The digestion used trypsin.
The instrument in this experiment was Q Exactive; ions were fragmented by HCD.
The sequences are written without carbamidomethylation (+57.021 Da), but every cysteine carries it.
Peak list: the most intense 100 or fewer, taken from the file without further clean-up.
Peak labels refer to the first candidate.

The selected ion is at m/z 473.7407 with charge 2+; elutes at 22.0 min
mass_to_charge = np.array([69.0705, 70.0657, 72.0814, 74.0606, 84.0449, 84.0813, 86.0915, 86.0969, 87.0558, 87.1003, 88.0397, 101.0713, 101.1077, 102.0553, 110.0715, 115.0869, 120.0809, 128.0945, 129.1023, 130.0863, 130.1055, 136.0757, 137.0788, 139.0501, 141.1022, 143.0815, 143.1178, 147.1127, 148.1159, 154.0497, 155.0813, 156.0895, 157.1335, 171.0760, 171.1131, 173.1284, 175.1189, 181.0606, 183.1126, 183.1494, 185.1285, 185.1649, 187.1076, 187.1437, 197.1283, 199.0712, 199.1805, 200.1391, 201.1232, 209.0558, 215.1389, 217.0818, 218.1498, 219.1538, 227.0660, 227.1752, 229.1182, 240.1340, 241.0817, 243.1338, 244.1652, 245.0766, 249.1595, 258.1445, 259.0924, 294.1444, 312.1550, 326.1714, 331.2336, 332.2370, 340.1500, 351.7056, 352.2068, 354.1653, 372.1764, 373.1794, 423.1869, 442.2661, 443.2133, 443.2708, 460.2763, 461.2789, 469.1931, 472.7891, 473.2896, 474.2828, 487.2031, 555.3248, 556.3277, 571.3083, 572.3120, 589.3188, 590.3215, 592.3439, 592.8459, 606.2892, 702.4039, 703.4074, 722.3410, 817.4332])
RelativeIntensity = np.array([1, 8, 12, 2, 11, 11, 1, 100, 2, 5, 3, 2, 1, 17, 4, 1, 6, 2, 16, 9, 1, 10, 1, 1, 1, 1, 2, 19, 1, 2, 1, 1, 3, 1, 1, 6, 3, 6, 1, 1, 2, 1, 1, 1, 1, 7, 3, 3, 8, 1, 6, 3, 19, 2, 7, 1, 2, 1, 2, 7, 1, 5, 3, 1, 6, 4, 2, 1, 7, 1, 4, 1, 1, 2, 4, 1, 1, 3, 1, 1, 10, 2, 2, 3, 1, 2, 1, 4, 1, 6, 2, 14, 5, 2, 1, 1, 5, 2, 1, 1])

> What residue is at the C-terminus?
K, that is, lysine.

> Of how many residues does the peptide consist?
The peptide has 8 residues.

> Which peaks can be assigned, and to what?
147.1127 [y(1)+] | 218.1498 [y(2)+] | 331.2336 [y(3)+] | 460.2763 [y(4)+] | 589.3188 [y(5)+] | 702.4039 [y(6)+] | 351.7056 [y(6)++] | 817.4332 [y(7)+] | 245.0766 [b(2)+] | 487.2031 [b(4)+] | 129.1023 [y(1)-H2O+] | 130.0863 [y(1)-NH3+] | 200.1391 [y(2)-H2O+] | 201.1232 [y(2)-NH3+] | 442.2661 [y(4)-H2O+] | 571.3083 [y(5)-H2O+] | 227.0660 [b(2)-H2O+] | 340.1500 [b(3)-H2O+] | 469.1931 [b(4)-H2O+] | 102.0553 [a(1)+] | 217.0818 [a(2)+] | 157.1335 [internal LA-CO] | 185.1285 [internal LA] | 215.1389 [internal IE-CO] | 229.1182 [internal DI] | 241.0817 [internal EE-H2O] | 243.1338 [internal IE] | 259.0924 [internal EE] | 354.1653 [internal IEE-H2O] | 372.1764 [internal IEE] | 443.2133 [internal EELA] | 84.0449 [imm. E-H2O] | 84.0813 [imm. K-NH3] | 86.0969 [imm. L/I] | 88.0397 [imm. D] | 101.1077 [imm. K] | 87.1003 [imm. L/I M+1] | 130.1055 [y(1)-H2O+ M+1] | 148.1159 [y(1)+ M+1] | 219.1538 [y(2)+ M+1] | 332.2370 [y(3)+ M+1] | 352.2068 [y(6)++ M+1] | 373.1794 [internal IEE M+1] | 443.2708 [y(4)-H2O+ M+1] | 461.2789 [y(4)+ M+1] | 572.3120 [y(5)-H2O+ M+1] | 590.3215 [y(5)+ M+1] | 703.4074 [y(6)+ M+1]

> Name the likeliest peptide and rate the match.
1) EDIEELAK: 99%

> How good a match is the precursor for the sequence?
m/z calculated: 473.7400. Resulting error: +1.4 ppm.